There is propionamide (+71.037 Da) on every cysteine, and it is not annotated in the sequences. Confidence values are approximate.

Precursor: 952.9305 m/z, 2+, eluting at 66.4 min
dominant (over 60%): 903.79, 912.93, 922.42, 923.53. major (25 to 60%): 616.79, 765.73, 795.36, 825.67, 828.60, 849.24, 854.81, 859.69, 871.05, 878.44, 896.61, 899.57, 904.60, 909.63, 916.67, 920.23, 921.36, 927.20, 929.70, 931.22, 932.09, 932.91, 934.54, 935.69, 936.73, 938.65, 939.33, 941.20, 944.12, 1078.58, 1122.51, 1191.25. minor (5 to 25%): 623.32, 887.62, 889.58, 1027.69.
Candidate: not identified
Measured neutral mass: 1903.846 Da

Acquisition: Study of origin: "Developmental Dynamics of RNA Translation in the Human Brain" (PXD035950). organism=Homo sapiens. Sample details: material: neurons. The digest was prepared with trypsin. MS2 spectra: CID, acquired on LTQ Orbitrap Velos. Low-resolution MS/MS; allow 0.5 m/z on fragment masses.